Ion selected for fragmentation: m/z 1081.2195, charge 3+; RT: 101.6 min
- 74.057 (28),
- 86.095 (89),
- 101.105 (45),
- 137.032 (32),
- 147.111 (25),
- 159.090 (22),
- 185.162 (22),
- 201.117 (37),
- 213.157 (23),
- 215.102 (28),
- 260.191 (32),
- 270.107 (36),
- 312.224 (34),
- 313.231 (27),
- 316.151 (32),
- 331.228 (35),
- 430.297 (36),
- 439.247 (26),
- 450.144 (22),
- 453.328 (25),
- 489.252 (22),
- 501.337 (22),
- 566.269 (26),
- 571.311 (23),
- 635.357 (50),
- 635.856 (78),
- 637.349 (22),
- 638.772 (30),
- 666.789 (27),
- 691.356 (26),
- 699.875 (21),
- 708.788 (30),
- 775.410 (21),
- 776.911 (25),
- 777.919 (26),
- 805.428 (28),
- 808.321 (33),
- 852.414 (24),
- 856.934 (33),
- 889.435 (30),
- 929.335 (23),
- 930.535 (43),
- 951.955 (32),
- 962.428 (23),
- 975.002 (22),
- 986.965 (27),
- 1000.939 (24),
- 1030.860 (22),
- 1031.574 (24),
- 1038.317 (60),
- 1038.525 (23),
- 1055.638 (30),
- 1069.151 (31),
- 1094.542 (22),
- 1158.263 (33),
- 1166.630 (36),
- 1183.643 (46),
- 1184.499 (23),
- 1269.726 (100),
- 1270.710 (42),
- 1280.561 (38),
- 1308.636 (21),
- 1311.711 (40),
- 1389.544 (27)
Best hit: LVVDAETDKVLGASMCGPDAPEIMQGIAVALK
Confidence in the match: high, 90%
Alternatives: none
Modifications: none | Chemical formula: C140H237N35O46S3 | Theoretical neutral mass: 3240.6444 Da | Intensity explained: 42% | Bonds covered: 15 of 31 | Residues the ladder does not order: L1-V2, D4-L11, G12-A13, P18-A20, P21-I23, M24-I27
What each peak is:
mz,ion
1269.726,y12
86.095,immonium L/I
635.357,y12²⁺
1183.643,b11
101.105,immonium K
930.535,y9
1311.711,b13
1166.630,b11-NH3
430.297,y4
270.107,int(GPD)
331.228,y3
312.224,b3
856.934,y17²⁺
260.191,y2
805.428,y16²⁺
986.965,b20²⁺
691.356,b14-NH3²⁺
147.111,y1
776.911,y15²⁺
213.157,b2
185.162,a2
501.337,y5
699.875,b14²⁺

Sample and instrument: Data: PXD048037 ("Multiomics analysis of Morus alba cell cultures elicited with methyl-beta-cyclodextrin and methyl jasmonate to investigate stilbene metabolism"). Species: Morus alba. Sample details: material: suspension culture cells; extract: total protein, phenol extraction, tryptic digest. Proteins were cut into peptides with trypsin. The peptide ions were fragmented by CID; the mass spectrometer was 6550 iFunnel Q-TOF LC/MS.